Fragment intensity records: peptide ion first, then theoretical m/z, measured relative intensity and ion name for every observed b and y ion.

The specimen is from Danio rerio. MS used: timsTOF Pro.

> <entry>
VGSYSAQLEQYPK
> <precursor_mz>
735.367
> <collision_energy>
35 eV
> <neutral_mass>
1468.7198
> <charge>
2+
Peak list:
mz:244.129 | y:46 | id:b3
mz:244.166 | y:96 | id:y2
mz:407.193 | y:22 | id:b4
mz:407.229 | y:100 | id:y3
mz:494.225 | y:89 | id:b5
mz:535.287 | y:49 | id:y4
mz:565.262 | y:49 | id:b6
mz:664.330 | y:24 | id:y5
mz:693.320 | y:29 | id:b7
mz:777.414 | y:89 | id:y6
mz:806.404 | y:42 | id:b8
mz:905.473 | y:13 | id:y7
mz:976.510 | y:31 | id:y8
mz:1063.505 | y:12 | id:b10
mz:1063.542 | y:27 | id:y9
mz:1226.569 | y:25 | id:b11
mz:1226.605 | y:37 | id:y10
mz:1370.659 | y:58 | id:y12
END

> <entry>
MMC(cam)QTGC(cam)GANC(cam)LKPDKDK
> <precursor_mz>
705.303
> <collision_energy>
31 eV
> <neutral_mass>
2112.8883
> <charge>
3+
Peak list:
mz:263.088 | y:64 | id:b2
mz:423.119 | y:43 | id:b3
mz:551.177 | y:28 | id:b4
mz:559.287 | y:98 | id:y9²⁺
mz:602.314 | y:34 | id:y5
mz:703.332 | y:92 | id:y12²⁺
mz:730.409 | y:17 | id:y6
mz:731.842 | y:98 | id:y13²⁺
mz:782.366 | y:19 | id:y14²⁺
mz:843.493 | y:60 | id:y7
mz:846.396 | y:72 | id:y15²⁺
mz:926.411 | y:100 | id:y16²⁺
mz:926.885 | y:57 | id:b16²⁺
mz:991.931 | y:75 | id:y17²⁺
END

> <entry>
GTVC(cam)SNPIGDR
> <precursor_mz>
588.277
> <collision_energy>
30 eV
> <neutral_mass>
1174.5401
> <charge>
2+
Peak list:
mz:290.146 | y:17 | id:y2
mz:347.167 | y:27 | id:y3
mz:418.175 | y:17 | id:b4
mz:460.251 | y:23 | id:y4
mz:505.208 | y:16 | id:b5
mz:557.304 | y:76 | id:y5
mz:619.250 | y:7 | id:b6
mz:671.347 | y:24 | id:y6
mz:758.379 | y:100 | id:y7
mz:918.410 | y:30 | id:y8
mz:1017.478 | y:22 | id:y9
END

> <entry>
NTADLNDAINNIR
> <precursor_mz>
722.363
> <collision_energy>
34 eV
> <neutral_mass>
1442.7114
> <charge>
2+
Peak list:
mz:216.098 | y:45 | id:b2
mz:288.203 | y:25 | id:y2
mz:402.162 | y:100 | id:b4
mz:402.246 | y:18 | id:y3
mz:515.246 | y:15 | id:b5
mz:516.289 | y:97 | id:y4
mz:629.289 | y:16 | id:b6
mz:629.373 | y:65 | id:y5
mz:700.410 | y:28 | id:y6
mz:744.316 | y:37 | id:b7
mz:815.353 | y:40 | id:b8
mz:815.437 | y:39 | id:y7
mz:929.480 | y:40 | id:y8
mz:1157.591 | y:17 | id:y10
mz:1228.628 | y:21 | id:y11
END

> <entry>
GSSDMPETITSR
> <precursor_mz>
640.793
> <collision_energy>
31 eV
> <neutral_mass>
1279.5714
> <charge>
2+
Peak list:
mz:262.151 | y:16 | id:y2
mz:347.120 | y:36 | id:b4
mz:363.199 | y:36 | id:y3
mz:476.283 | y:7 | id:y4
mz:478.160 | y:32 | id:b5
mz:577.330 | y:33 | id:y5
mz:706.373 | y:14 | id:y6
mz:803.426 | y:100 | id:y7
mz:918.387 | y:18 | id:b9
mz:934.466 | y:16 | id:y8
mz:1049.493 | y:7 | id:y9
mz:1136.525 | y:6 | id:y10
END

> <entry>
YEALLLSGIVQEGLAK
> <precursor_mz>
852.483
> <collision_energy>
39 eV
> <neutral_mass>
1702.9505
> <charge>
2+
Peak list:
mz:218.150 | y:2 | id:y2
mz:293.113 | y:42 | id:b2
mz:331.234 | y:3 | id:y3
mz:364.150 | y:92 | id:b3
mz:388.255 | y:17 | id:y4
mz:477.234 | y:53 | id:b4
mz:517.298 | y:12 | id:y5
mz:590.318 | y:56 | id:b5
mz:645.357 | y:22 | id:y6
mz:703.403 | y:30 | id:b6
mz:744.425 | y:29 | id:y7
mz:790.435 | y:12 | id:b7
mz:847.456 | y:8 | id:b8
mz:857.509 | y:15 | id:y8
mz:914.531 | y:73 | id:y9
mz:960.540 | y:6 | id:b9
mz:1001.563 | y:100 | id:y10
mz:1059.609 | y:5 | id:b10
mz:1114.647 | y:49 | id:y11
mz:1187.667 | y:2 | id:b11
mz:1227.731 | y:8 | id:y12
mz:1316.710 | y:2 | id:b12
mz:1340.815 | y:2 | id:y13
mz:1373.731 | y:2 | id:b13
mz:1411.852 | y:3 | id:y14
mz:1486.815 | y:1 | id:b14
END